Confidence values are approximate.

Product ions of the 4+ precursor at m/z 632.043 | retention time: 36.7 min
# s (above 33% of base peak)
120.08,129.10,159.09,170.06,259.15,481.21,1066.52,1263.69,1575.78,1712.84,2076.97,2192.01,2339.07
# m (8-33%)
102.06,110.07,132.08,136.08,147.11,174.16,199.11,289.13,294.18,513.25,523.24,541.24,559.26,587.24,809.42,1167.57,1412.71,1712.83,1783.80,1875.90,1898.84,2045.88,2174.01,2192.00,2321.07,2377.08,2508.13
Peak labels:
- 147.11: y1 +K
- 294.18: y2 +F
- 1412.71: y12
- 1575.78: y13 +Y
- 1712.84: y14 +H
- 1875.90: y15 +Y
- 2076.97: y17 +SN
- 2192.01: y18 +D
- 2339.07: y19 +F
- 129.10: y1-H2O
- 2174.01: y18-H2O
- 2321.07: y19-H2O
- 1783.80: b14-NH3
- 102.06: imm E
- 110.07: imm H
- 120.08: imm F
- 136.08: imm Y
- 159.09: imm W
Top candidate: WFDSNYHYVRPTFSNSTEFK - 90%
Modifications: none
Formula: C118H157N29O34
Calculated mass: 2524.1448 Da
Matched intensity: 48%
Cleavages seen: 9 of 19
Measured neutral mass: 2524.143 Da

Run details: The digestion used trypsin.